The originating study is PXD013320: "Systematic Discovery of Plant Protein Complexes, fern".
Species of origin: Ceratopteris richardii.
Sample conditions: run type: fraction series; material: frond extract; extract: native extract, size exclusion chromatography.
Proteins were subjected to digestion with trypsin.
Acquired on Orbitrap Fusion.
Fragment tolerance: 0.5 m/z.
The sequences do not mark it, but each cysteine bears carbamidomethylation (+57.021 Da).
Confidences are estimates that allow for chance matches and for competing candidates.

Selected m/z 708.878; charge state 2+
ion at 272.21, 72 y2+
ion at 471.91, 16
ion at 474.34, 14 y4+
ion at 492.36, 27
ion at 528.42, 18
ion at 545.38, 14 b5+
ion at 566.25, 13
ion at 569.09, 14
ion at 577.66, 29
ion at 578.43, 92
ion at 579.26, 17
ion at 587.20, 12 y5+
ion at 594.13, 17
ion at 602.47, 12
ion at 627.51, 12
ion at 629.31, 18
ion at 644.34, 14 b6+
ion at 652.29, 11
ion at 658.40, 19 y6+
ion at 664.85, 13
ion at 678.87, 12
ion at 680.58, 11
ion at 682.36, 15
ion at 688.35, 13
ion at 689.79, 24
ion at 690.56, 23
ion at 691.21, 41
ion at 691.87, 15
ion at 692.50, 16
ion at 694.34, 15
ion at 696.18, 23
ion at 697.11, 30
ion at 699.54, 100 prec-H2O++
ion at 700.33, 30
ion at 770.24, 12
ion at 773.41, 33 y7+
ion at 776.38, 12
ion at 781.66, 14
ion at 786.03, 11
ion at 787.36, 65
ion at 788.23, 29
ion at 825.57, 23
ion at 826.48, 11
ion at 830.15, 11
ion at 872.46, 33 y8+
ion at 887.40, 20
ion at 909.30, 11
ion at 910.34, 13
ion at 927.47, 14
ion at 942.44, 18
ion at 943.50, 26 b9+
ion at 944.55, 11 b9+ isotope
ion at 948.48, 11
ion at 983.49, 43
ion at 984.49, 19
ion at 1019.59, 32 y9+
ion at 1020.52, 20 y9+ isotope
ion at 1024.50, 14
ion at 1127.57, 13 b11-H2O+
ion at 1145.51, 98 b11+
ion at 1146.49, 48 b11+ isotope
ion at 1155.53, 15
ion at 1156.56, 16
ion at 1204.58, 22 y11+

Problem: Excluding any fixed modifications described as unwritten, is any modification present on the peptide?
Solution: No modifications to list.

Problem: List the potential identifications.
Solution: LVGQFVDALSDPR
Confidence in the match: 99%

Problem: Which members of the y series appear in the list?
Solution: y2, y4, y5, y6, y7, y8, y9 and y11.